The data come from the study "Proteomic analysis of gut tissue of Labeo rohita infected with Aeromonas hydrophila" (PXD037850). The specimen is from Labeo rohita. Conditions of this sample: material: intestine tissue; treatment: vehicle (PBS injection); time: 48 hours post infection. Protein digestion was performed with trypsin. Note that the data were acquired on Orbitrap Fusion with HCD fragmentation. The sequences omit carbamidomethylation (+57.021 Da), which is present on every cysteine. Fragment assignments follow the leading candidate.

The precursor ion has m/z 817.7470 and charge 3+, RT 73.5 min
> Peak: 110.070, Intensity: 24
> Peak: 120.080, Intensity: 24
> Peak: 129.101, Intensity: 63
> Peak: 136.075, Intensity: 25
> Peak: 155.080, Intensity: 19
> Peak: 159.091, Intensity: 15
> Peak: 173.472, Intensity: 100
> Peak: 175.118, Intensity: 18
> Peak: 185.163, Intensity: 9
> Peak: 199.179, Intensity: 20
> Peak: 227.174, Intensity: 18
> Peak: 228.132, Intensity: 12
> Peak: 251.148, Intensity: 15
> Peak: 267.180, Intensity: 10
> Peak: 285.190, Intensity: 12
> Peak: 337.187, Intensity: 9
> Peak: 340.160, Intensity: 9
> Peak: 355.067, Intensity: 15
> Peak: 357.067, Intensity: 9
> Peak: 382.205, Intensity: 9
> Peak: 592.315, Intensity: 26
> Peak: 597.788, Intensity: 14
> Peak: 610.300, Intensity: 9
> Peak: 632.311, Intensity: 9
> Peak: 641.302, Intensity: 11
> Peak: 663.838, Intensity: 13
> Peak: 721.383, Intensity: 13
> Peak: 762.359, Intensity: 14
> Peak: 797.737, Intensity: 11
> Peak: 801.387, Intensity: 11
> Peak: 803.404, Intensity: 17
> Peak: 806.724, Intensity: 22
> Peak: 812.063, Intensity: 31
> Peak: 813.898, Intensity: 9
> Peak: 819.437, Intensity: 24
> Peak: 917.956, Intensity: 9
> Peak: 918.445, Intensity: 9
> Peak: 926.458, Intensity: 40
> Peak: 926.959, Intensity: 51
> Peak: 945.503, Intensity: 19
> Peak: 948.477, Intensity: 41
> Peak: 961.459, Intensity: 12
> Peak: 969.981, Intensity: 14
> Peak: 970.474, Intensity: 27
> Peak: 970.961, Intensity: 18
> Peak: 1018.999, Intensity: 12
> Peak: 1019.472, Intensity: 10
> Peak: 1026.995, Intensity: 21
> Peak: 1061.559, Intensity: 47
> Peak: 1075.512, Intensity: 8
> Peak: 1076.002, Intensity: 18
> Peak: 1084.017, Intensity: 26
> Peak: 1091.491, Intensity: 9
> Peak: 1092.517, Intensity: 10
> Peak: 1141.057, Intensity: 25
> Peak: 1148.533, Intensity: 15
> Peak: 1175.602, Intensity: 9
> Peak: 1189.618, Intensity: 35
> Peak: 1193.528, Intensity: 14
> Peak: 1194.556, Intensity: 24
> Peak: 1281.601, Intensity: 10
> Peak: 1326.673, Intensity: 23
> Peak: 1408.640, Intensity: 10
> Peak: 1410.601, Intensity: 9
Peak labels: 175.118 -> y1 +R; 592.315 -> y5; 819.437 -> y7 +NI; 948.477 -> y8 +E; 1061.559 -> y9 +L; 1189.618 -> y10 +Q; 1326.673 -> y11 +H; 663.838 -> y11(2+); 813.898 -> y13(2+) +NW; 926.458 -> y15(2+) +PQ; 969.981 -> y16(2+) +S; 1026.995 -> y17(2+) +N; 1084.017 -> y18(2+) +N; 285.190 -> b2 +[Carbamyl]-KI; 917.956 -> y15-NH3(2+); 961.459 -> y16-NH3(2+); 1075.512 -> y18-NH3(2+); 267.180 -> b2-H2O; 382.205 -> b3-NH3; 812.063 -> prec-NH3(3+); 340.160 -> int PQN; 110.070 -> imm H; 120.080 -> imm F; 159.091 -> imm W; 926.959 -> y15(2+) 13C
Proposed peptide: [Carbamyl]-KINNSPQNWHQLENIGNFVR
Estimated confidence: very weak
Runners-up: K[Carbamyl]INNSPQNWHQLENIGNFVR [very weak]
The peaks do not settle the modification site.